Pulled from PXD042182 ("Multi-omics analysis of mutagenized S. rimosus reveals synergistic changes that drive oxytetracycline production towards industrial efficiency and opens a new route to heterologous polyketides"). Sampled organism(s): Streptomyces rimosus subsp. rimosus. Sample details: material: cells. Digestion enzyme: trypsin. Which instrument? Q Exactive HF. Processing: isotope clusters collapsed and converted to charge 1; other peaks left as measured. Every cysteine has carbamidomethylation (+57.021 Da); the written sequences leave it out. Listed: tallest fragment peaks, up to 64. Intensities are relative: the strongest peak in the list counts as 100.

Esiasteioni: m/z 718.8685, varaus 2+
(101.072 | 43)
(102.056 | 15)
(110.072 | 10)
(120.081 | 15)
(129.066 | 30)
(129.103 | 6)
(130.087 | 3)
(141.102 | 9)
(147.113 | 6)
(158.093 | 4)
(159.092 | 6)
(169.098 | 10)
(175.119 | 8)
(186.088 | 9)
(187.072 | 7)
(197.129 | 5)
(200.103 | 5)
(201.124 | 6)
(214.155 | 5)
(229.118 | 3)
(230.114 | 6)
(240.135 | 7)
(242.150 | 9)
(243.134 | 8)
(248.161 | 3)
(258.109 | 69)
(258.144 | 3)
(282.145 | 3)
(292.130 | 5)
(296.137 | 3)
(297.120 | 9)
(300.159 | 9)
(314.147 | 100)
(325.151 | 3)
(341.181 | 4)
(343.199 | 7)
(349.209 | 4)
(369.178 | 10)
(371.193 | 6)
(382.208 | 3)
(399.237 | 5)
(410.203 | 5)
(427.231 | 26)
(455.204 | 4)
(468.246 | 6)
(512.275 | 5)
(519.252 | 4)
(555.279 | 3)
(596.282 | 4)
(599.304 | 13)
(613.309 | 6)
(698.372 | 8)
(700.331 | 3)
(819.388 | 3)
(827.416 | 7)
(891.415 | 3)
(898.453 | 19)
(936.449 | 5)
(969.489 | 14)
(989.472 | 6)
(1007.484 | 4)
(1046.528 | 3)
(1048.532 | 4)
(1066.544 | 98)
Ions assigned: 147.113: y1; 248.161: y2; 349.209: y3; 512.275: y4; 599.304: y5; 698.372: y6; 827.416: y7; 898.453: y8; 969.489: y9; 1066.544: y10; 129.066: b2; 258.109: b3; 371.193: b4; 468.246: b5; 129.103: y1-H2O; 130.087: y1-NH3; 1048.532: y10-H2O; 101.072: a2; 230.114: a3; 343.199: a4; 141.102: int PA-CO; 169.098: int PA; 187.072: int GE; 201.124: int EV-CO; 229.118: int EV; 240.135: int PAA; 243.134: int EL; 369.178: int PAAE; 555.279: int PAAEVS; 102.056: immonium E
Best match: AGELPAAEVSYTTK, probability 99%
Modified residues: none; Chemical formula: C63H101N15O23; Error: +2.1 ppm; Share of listed intensity explained: 59%; Bond coverage: 12 of 13; Protein: DUF3558 domain-containing protein (SRIMR7_08550, A0ABY3YWI3); Protein positions: 162-175; Protein's organism: Streptomyces rimosus; Residues whose order the peaks leave open: A1-G2